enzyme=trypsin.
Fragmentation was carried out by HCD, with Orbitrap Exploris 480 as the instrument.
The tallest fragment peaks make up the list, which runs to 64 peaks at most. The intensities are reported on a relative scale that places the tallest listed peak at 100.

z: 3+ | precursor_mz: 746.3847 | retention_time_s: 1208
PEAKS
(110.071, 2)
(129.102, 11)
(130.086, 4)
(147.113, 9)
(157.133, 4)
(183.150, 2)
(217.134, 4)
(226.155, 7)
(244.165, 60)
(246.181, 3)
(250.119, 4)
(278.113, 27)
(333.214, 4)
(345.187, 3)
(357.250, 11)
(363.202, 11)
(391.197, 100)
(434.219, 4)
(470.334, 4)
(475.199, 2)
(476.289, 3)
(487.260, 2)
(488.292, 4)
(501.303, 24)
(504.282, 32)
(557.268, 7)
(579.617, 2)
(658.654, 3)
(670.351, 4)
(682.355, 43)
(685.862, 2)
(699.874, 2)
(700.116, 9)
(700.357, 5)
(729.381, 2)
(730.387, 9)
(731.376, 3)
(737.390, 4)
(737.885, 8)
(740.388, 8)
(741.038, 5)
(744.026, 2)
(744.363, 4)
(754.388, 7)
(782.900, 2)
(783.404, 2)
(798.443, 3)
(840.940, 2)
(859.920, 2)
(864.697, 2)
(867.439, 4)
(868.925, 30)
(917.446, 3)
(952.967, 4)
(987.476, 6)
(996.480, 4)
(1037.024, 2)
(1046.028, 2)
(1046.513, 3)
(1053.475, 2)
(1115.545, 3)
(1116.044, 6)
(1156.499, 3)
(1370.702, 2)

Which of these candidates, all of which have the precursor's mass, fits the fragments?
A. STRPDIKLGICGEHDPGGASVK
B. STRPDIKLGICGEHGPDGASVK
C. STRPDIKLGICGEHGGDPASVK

(C)
b and y ions matched in the spectrum: 20 for A, 21 for B and 23 for C.

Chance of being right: 99%
Interpreted peaks: 868.925 [b17^2], 501.303 [y5], 129.102 [y1-18], 147.113 [y1], 730.387 [y8], 740.388 [prec-18^3], 754.388 [b14^2], 557.268 [b5], 987.476 [b20-18^2], 130.086 [y1-17], 996.480 [y10], 952.967 [b19^2], 434.219 [y9^2], 867.439 [y9], 670.351 [b6], 333.214 [y3], 345.187 [b3], 798.443 [b7], 246.181 [y2], 1156.499 [y12], 917.446 [b18^2], 859.920 [b17-18^2], 1053.475 [y11], 110.071 [immonium H], 1370.702 [b13], 685.862 [b13^2], 1046.028 [b21^2], 840.940 [y17^2], 783.404 [b15^2 M+1], 1037.024 [b21-18^2], 782.900 [b15^2]